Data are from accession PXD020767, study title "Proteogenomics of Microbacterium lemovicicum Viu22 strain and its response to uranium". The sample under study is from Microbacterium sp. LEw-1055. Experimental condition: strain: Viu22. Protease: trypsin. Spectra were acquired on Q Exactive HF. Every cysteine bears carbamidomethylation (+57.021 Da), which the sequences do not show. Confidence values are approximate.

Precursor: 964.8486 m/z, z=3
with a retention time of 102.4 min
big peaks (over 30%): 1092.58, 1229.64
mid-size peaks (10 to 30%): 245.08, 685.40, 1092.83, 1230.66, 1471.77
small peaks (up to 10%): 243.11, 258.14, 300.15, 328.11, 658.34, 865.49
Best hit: LADETGVIPAINQVELHPYFPQTALR - 0.60
Measured neutral mass: 2891.524 Da
Assigned peaks: 243.11 is int(NQ); 245.08 is int(DE); 258.14 is int(TGV); 300.15 is b3; 685.40 is y6; 1092.58 is y9; 1229.64 is y10; 1471.77 is y12